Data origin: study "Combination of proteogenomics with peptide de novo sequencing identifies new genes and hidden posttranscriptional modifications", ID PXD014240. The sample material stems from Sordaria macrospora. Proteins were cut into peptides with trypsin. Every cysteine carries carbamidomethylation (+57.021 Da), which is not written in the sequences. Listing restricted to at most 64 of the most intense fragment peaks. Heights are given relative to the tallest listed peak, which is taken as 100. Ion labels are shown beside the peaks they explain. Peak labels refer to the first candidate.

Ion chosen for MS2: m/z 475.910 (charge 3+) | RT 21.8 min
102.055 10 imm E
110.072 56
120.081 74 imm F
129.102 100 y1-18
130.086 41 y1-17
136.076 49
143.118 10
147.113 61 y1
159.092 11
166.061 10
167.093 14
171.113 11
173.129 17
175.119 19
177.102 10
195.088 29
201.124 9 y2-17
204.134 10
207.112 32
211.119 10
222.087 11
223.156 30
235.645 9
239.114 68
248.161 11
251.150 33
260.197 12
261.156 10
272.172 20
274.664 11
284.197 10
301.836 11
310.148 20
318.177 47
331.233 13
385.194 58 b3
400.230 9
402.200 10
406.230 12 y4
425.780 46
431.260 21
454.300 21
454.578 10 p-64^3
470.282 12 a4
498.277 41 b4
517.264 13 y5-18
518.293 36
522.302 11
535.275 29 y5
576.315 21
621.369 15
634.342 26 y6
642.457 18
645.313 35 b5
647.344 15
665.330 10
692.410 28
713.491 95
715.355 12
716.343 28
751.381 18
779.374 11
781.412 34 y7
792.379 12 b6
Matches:
- RNNLM[Oxidation]FVETSAK - 99%
Modifications: oxidation on M5; Elemental formula: C60H100N18O20S; Explained intensity: 36%; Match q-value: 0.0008; Measured neutral mass: 1424.708 Da
Apparently also in the isolation window: THAVLVAIK, 2+, precursor 476.30. Ions: 239.114 -> b2, 260.197 -> y2, 310.148 -> b3, 331.233 -> y3, 522.302 -> b5, 621.369 -> b6, 642.457 -> y6, 692.410 -> b7, 713.491 -> y7